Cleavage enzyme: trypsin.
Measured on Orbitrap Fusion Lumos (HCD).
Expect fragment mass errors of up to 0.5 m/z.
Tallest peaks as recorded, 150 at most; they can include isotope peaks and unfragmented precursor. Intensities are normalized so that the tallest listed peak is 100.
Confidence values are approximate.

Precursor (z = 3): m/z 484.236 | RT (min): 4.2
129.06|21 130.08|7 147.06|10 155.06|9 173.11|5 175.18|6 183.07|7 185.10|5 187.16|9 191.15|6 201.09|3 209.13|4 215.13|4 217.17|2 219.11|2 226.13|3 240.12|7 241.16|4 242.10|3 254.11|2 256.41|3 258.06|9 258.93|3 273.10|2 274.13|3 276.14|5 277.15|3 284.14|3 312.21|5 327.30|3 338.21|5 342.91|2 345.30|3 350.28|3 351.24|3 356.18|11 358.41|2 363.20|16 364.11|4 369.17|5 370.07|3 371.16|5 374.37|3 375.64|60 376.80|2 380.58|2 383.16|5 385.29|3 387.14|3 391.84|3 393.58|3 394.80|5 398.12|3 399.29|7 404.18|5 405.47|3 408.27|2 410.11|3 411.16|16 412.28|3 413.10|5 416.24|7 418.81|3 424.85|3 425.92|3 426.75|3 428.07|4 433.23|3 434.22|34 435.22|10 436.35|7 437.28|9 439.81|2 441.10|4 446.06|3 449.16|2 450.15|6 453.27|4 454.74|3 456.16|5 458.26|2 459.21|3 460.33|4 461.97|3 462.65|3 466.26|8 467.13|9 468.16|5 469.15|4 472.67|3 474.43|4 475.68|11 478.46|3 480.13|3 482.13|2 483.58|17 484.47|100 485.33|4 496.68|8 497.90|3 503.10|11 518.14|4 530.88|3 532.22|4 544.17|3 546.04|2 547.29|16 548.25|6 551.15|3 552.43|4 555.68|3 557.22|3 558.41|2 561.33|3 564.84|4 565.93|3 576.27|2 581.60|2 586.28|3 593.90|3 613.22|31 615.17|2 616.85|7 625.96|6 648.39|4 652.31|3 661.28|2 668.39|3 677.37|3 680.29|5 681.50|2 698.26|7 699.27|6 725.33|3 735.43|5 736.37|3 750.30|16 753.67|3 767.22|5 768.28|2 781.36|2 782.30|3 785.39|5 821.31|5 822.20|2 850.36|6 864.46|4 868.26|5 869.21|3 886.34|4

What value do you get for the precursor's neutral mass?
In daltons, 1449.686, from (m/z − 1.00728) × 3.

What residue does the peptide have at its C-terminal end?
Lysine, i.e. K.

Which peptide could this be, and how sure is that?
{"EAEEKESTLASEK": 0.99}

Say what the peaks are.
y4 434.22, y1-18 129.06, y3 363.20, y5 547.29, y4+i 435.22, y1 147.06, y2-18 258.06, y9^2 496.68, y4-18 416.24, b2-18 183.07, y11^2 625.96, y5+i 548.25, y7 735.43, y2 276.14, a2 173.11, y3+i 364.11, y8 864.46, y6 648.39, b4 459.21, y7+i 736.37, b2 201.09